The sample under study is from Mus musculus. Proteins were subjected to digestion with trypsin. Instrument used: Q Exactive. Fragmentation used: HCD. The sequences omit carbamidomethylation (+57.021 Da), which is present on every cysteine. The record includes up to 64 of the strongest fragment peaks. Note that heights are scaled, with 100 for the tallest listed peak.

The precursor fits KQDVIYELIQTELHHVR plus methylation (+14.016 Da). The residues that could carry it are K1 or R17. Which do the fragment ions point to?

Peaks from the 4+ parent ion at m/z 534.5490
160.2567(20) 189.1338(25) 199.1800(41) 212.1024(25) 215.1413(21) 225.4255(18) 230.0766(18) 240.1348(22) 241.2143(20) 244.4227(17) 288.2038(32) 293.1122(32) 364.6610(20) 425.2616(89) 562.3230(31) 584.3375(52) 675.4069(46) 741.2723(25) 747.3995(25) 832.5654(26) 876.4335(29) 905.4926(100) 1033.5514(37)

ion(s): y3 at 425.2616, b5 at 584.3375 and y7 at 905.4926 | fits: R17 | does not fit: K1. Position of the modification: R17. Written out: KQDVIYELIQTELHHVR[Methyl].

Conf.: 0.90
Fragment ions:
m/z 905.4926: y7
m/z 425.2616: y3
m/z 584.3375: b5
m/z 675.4069: y5
m/z 1033.5514: y8
m/z 293.1122: internal YE
m/z 288.2038: y2
m/z 562.3230: y4
m/z 876.4335: b7
m/z 189.1338: y1
m/z 747.3995: b6
m/z 240.1348: b2-NH3